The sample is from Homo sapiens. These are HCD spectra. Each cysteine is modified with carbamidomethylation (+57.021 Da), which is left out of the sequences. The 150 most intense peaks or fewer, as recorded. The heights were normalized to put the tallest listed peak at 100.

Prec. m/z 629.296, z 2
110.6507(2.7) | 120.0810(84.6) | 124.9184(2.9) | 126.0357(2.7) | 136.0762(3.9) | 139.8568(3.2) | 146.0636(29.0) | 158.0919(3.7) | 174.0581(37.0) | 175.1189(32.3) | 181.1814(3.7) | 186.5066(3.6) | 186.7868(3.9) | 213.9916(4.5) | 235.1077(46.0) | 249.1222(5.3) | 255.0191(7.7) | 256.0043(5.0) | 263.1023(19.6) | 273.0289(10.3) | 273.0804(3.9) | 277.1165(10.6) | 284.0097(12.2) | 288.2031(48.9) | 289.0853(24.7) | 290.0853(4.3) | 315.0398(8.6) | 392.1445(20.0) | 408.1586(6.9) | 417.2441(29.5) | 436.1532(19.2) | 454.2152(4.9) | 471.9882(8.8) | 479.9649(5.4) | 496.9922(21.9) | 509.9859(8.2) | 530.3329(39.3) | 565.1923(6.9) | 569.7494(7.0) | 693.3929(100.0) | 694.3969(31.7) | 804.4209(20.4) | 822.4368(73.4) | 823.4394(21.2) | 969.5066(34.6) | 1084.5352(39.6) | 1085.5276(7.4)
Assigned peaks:
175.1189	y1
288.2031	y2
417.2441	y3
530.3329	y4
693.3929	y5
822.4368	y6
969.5066	y7
1084.5352	y8
174.0581	b1
289.0853	b2
436.1532	b3
565.1923	b4
158.0919	y1-NH3
804.4209	y6-H2O
146.0636	a1
408.1586	a3
235.1077	int(DF-CO)
249.1222	int(FE-CO)
263.1023	int(DF)
277.1165	int(FE)
392.1445	int(DFE)
120.0810	Imm-F
136.0762	Imm-Y
694.3969	y5 M+1
823.4394	y6 M+1
Hits:
* (ac)-MDFEYLEIR | almost certain, 99%
Modified residues: acetylation on the N-terminus | Monoisotopic mass: 1256.5747 Da | Backbone bonds with an ion: 8 of 8 | Measured neutral mass: 1256.577 Da | Residues whose order the peaks leave open: none